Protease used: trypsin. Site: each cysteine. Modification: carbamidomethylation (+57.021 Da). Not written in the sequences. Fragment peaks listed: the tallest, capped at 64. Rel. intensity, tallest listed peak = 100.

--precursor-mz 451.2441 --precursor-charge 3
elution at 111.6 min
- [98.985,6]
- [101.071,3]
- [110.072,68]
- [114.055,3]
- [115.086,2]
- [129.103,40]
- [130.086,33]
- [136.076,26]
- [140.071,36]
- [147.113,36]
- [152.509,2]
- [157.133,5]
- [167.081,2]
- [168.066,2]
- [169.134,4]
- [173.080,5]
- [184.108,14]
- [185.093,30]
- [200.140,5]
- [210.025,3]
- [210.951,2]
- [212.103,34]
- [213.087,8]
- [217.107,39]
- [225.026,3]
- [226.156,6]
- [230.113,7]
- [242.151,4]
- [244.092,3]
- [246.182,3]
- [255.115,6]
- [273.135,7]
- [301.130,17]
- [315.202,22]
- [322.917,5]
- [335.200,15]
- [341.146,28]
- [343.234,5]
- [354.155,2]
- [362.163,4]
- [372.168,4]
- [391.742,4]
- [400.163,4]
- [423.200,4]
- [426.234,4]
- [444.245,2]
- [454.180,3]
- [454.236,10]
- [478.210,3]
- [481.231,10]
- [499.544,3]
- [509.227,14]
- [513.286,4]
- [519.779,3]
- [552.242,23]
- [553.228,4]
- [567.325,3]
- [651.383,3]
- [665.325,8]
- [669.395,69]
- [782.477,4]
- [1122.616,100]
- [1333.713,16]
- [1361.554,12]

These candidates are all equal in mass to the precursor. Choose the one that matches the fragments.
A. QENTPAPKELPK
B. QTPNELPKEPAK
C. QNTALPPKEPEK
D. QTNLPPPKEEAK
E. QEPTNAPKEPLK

B, namely QTPNELPKEPAK.

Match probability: 0.99
Peaks accounted for:
ion	m/z
a1	101.071
y1-H2O	129.103
y1-NH3	130.086
y1	147.113
y2-H2O	200.140
b2-H2O	212.103
b2-NH3	213.087
int PK	226.156
b2	230.113
int NE	244.092
y3	315.202
y6 2+	335.200
int PNE	341.146
y7 2+	391.742
b4-H2O	423.200
y4-H2O	426.234
y4	444.245
y9 2+	513.286
b5-H2O	552.242
b5-NH3	553.228
y6-H2O	651.383
b6-H2O	665.325
y6	669.395
y7	782.477
y10	1122.616